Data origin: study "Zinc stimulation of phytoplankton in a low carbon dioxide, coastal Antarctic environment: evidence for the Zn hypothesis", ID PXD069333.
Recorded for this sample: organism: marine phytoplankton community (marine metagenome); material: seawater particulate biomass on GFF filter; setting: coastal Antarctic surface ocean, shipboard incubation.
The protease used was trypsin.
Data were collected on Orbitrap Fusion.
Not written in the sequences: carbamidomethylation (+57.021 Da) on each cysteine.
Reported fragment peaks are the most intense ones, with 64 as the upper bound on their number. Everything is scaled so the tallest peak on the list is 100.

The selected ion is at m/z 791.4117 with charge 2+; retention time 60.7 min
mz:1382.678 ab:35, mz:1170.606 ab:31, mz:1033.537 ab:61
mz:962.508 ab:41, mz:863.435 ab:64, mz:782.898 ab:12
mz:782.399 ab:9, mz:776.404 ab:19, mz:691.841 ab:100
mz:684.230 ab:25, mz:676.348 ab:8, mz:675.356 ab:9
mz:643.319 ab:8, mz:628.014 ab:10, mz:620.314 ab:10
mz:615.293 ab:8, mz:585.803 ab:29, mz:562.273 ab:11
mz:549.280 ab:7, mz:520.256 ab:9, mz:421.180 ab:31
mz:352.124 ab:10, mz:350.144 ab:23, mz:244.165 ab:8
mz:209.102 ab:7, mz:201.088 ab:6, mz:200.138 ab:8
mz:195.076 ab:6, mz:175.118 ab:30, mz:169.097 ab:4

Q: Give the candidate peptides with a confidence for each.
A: AKPDHAVSTLSGGWR - 99%

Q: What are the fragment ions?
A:
ion	m/z
y1	175.118
b2	200.138
HA internal	209.102
PDH internal	350.144
PDHA internal	421.180
b5	549.280
y5	562.273
y11^2	585.803
b6	620.314
y12^2	643.319
y6	675.356
y13^2	691.841
y7	776.404
parent-H2O^2	782.399
parent-NH3^2	782.898
y8	863.435
y9	962.508
y10	1033.537
y11	1170.606
y13	1382.678

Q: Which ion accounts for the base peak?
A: mz=691.841; ion=y13^2; description=the last 13 residues (PDHAVSTLSGGWR), charge 2+

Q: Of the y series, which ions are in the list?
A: y1, y5, y6, y7, y8, y9, y10, y11, y12 and y13.